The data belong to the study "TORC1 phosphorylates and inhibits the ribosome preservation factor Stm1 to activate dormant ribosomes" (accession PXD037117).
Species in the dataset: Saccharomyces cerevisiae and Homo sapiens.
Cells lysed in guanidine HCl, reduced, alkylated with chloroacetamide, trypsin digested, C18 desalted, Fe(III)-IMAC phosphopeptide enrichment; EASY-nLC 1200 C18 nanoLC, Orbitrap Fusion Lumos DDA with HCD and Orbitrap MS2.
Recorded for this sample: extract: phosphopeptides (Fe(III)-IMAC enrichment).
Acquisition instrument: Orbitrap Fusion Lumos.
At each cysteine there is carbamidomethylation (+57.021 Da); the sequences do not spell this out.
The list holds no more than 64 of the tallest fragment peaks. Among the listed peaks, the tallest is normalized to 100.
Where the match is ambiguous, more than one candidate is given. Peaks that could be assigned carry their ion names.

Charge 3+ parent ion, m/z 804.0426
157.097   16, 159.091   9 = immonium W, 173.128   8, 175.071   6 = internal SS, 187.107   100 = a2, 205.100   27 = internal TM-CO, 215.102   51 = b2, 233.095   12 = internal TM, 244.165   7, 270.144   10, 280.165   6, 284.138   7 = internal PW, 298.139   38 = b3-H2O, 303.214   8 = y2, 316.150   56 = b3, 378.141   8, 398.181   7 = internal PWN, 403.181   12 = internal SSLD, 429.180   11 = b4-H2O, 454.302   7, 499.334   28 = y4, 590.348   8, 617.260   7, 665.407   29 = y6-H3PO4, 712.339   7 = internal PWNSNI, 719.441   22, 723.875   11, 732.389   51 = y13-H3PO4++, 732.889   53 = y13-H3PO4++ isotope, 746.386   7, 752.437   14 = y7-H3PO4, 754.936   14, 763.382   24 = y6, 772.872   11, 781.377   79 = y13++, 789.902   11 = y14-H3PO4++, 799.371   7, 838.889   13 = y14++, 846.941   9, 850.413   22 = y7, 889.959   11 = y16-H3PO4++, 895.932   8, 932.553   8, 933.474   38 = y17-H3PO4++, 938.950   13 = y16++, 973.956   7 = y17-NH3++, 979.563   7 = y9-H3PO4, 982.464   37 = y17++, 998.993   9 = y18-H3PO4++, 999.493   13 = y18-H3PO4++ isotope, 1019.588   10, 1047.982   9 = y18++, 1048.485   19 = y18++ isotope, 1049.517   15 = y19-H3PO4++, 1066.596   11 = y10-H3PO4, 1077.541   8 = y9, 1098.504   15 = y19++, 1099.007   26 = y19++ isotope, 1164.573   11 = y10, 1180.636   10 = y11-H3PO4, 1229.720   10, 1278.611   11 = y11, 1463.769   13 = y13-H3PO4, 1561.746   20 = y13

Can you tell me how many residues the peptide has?
The peptide has 21 residues.

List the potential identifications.
#1 DVTMSSLDPWNSNISPS[Phospho]PVRK, 98%

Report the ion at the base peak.
m/z 187.107 = a2; the first 2 residues (DV), charge 1+, minus CO.

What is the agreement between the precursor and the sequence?
We calculate m/z 804.0418, so the error is +1.0 ppm.

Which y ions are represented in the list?
y2, y4, y6, y7, y9, y10, y11, y13, y14, y16, y17, y18 and y19.